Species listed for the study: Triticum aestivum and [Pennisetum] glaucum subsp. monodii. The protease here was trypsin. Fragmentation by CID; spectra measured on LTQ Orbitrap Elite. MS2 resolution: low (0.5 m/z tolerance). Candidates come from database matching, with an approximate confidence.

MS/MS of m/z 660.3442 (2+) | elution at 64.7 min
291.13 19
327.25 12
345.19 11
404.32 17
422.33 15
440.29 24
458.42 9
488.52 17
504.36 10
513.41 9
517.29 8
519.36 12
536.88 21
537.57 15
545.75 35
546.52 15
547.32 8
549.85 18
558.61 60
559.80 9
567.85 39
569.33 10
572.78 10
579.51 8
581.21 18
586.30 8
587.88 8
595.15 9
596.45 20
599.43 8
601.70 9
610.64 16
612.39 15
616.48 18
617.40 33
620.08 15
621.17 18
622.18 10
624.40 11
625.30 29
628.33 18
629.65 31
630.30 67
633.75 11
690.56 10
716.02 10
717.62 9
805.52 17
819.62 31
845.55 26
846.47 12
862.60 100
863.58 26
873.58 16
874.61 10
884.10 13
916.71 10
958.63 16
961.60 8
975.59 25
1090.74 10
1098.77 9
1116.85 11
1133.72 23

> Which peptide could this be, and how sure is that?
1. SVGTLGDK[Carbamyl]DLSGK (confidence 0.90)

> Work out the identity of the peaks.
291.13 → y3
327.25 → b4-H2O
345.19 → b4
404.32 → y4
440.29 → b5-H2O
458.42 → b5
488.52 → y9(2+)
519.36 → y5
558.61 → y11-H2O(2+) or b11(2+)
612.39 → b7-H2O
630.30 → b7
690.56 → y6
805.52 → y7
862.60 → y8
863.58 → y8 isotope
916.71 → b9
975.59 → y9
1133.72 → y11

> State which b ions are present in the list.
b4, b5, b7 and b9.

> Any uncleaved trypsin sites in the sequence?
Zero missed sites.